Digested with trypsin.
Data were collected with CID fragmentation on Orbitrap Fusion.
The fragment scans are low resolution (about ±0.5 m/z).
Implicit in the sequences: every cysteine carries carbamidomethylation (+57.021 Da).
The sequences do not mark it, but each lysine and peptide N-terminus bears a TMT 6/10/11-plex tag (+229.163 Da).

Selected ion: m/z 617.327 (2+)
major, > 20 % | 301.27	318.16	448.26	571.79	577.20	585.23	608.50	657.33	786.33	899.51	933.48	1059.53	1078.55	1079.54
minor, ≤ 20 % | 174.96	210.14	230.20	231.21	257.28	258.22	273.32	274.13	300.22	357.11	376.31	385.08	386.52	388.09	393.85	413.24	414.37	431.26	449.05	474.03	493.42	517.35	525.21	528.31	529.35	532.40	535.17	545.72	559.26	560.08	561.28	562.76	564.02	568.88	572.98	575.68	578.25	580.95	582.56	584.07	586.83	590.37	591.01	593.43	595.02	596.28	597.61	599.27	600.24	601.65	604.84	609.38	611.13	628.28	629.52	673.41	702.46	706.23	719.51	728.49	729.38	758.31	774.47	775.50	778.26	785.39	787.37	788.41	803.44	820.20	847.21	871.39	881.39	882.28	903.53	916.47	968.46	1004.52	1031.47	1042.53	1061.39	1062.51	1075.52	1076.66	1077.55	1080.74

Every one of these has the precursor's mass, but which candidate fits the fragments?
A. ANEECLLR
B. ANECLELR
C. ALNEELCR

Option C: ALNEELCR. In terms of matched b and y ions, the counts are 6 for A, 4 for B and 13 for C.

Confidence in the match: 99%
Peaks accounted for: 448.26 -> y3, 577.20 -> y4, 706.23 -> y5, 820.20 -> y6, 933.48 -> y7, 301.27 -> b1, 414.37 -> b2, 528.31 -> b3, 657.33 -> b4, 786.33 -> b5, 899.51 -> b6, 1059.53 -> b7, 318.16 -> y2-NH3, 431.26 -> y3-NH3, 559.26 -> y4-H2O, 881.39 -> b6-H2O, 1042.53 -> b7-NH3, 273.32 -> a1, 608.50 -> p-H2O²⁺, 529.35 -> b3 M+1, 578.25 -> y4 M+1, 787.37 -> b5 M+1